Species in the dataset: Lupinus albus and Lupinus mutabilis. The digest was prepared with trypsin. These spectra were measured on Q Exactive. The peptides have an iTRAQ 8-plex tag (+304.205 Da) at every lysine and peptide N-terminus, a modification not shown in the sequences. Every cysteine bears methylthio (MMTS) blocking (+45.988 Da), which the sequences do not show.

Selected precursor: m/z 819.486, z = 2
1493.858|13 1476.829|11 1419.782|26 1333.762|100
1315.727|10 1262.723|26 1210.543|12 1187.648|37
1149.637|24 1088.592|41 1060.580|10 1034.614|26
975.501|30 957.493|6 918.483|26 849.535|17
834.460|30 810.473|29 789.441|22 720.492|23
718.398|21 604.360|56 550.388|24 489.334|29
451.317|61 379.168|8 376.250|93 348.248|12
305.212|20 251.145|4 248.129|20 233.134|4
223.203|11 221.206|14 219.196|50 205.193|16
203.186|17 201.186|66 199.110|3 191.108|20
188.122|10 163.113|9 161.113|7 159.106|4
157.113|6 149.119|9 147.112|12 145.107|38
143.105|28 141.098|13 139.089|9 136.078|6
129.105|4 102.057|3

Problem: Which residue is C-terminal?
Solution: Lysine (K)

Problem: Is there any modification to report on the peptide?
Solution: No modification to report.

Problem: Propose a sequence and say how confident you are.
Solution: AIDNAEGLVK
How sure: 99%

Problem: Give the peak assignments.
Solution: 376.250 b1; 451.317 y1; 604.360 b3; 1088.592 b8; 1187.648 b9; 975.501 b7; 489.334 b2; 918.483 b6; 1034.614 y7; 1262.723 y9; 550.388 y2; 1149.637 y8; 720.492 y4; 789.441 b5; 718.398 b4; 305.212 intact tag; 849.535 y5; 957.493 b7-H2O